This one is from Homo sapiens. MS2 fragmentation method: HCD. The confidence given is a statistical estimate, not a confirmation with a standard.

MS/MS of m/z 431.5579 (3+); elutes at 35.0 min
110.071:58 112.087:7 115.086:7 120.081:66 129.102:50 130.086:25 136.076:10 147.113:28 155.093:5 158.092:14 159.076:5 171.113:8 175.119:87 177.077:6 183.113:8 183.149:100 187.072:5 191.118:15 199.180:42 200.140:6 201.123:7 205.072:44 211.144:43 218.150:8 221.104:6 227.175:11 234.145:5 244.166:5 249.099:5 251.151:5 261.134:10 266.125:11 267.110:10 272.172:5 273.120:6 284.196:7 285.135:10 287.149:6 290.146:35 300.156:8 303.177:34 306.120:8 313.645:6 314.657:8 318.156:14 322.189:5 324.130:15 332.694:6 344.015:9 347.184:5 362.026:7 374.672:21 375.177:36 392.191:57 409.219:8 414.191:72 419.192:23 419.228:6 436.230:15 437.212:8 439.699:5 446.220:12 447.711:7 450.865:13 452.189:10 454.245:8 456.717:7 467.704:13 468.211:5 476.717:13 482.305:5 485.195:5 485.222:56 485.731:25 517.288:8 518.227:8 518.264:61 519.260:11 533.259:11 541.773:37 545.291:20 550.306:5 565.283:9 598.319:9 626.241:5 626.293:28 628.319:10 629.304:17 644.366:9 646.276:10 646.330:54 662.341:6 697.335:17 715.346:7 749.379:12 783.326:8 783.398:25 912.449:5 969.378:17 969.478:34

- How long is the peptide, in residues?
  11 residues.

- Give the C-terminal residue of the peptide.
  R, arginine.

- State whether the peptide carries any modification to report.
  No, none.

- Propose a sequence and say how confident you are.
  PLIGEHQVEDR (almost certain, 99%)

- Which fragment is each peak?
  110.07 (imm(H)), 112.09 (imm(R-NH3)), 158.09 (y1-NH3), 175.12 (y1), 183.15 (a2), 211.14 (b2), 273.12 (y2-NH3), 284.20 (internal LIG), 290.15 (y2), 300.16 (internal IGE), 306.12 (internal GEH-H2O), 314.66 (y5-H2O++), 324.13 (internal GEH), 392.19 (y6++), 419.19 (y3), 447.71 (y7-H2O++), 452.19 (internal GEHQ), 456.72 (y7++), 476.72 (y8-NH3++), 485.22 (y8++), 518.26 (y4), 533.26 (y9-NH3++), 541.77 (y9++), 598.32 (y10++)